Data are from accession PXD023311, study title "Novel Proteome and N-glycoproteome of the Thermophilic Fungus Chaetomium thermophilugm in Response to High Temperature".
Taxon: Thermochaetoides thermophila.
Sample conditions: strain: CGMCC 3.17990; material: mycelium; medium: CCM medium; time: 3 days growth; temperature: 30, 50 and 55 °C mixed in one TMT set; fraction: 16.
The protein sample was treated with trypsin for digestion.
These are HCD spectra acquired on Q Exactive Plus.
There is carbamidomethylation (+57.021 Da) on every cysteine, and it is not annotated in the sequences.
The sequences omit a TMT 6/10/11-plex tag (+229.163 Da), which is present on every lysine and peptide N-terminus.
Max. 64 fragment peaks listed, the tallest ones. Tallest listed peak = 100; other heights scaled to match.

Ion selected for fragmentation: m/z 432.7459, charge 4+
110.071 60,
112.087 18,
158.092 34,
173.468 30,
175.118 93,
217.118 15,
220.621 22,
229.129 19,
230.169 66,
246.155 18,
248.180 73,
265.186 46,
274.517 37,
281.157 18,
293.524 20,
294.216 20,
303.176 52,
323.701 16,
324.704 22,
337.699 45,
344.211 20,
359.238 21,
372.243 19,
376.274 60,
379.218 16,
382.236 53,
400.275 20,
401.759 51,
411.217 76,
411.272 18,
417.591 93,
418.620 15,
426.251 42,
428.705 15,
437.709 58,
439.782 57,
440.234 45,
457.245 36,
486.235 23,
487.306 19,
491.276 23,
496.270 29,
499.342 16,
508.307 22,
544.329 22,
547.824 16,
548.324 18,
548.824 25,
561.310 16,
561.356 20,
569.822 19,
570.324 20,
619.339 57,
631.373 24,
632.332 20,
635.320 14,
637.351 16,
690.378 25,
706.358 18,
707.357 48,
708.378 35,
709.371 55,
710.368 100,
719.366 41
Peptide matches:
#1 KPHGMSGSELAR (secure, 99%)
Modifications: only the fixed ones; Elemental formula: C68[13C]8H128N20[15N]2O21S; Calculated mass: 1726.9554 Da; Precursor error: -0.5 ppm; Explained intensity: 28%; Bonds covered: 8 of 11; Protein's organism: Chaetomium thermophilum; Observed mass: 1726.954 Da; Residues whose order the peaks leave open: P2-H3, G7-E9
Labelled peaks: 175.12 (y1), 246.16 (y2), 359.24 (y3), 632.33 (y6), 719.37 (y7), 294.22 (b1²⁺), 411.27 (b3²⁺), 274.52 (b3³⁺), 439.78 (b4²⁺), 293.52 (b4³⁺), 548.82 (b6²⁺), 457.25 (b9³⁺), 158.09 (y1-NH3), 229.13 (y2-NH3), 110.07 (imm H), 112.09 (imm R-NH3), 230.17 (tag ion)